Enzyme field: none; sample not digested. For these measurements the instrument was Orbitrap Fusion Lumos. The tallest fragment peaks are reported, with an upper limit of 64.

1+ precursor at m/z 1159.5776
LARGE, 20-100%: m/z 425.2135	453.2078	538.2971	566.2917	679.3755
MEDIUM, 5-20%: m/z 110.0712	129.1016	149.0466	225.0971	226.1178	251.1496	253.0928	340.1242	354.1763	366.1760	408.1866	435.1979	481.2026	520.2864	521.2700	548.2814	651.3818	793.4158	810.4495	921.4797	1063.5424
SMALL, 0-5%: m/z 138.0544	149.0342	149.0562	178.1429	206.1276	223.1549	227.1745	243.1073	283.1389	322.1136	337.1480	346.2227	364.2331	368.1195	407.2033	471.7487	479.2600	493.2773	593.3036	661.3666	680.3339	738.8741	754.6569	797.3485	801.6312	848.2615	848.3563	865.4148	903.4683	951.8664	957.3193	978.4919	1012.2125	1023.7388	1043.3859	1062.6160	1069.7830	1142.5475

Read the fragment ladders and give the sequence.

The precursor, m/z 1159.5776 with charge state 1+, has neutral mass 1158.570 Da.

b series read N-terminus first; origin at a proton (1.007):
b? 453.2078: +452.2005 = an unassigned stretch
b? 566.2917: +113.0839 = L/I
b? 679.3755: +113.0838 = L/I
b? 793.4158: +114.0403 = N
b? 921.4797: +128.0639 = Q
b? 978.4919: +57.0122 = G
From the final b ion to the whole peptide (MH+ minus water): 163.08 = Y

The steps fix {452.2005}LLNQGY, where a mass stands for residues that they leave open. Each L may be isoleucine.

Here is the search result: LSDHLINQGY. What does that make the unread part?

- LSDH: calculated 452.202, observed 452.2005
Peptide mass: 1158.567 Da (calculated).

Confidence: 0.99
Fragment ions: 110.0712 (imm H) | 223.1549 (internal-HL-28) | 225.0971 (internal-DH-28) | 227.1745 (internal-LI) | 243.1073 (internal-NQ) | 251.1496 (internal-HL) | 253.0928 (internal-DH) | 322.1136 (internal-SDH-18) | 340.1242 (internal-SDH) | 364.2331 (internal-HLI) | 366.1760 (internal-DHL) | 425.2135 (a4) | 453.2078 (b4) | 479.2600 (internal-DHLI) | 481.2026 (y4) | 538.2971 (a5) | 548.2814 (b5-18) | 566.2917 (b5) | 651.3818 (a6) | 661.3666 (b6-18) | 679.3755 (b6) | 793.4158 (b7) | 903.4683 (b8-18) | 921.4797 (b8) | 978.4919 (b9) | 1142.5475 (parent-17)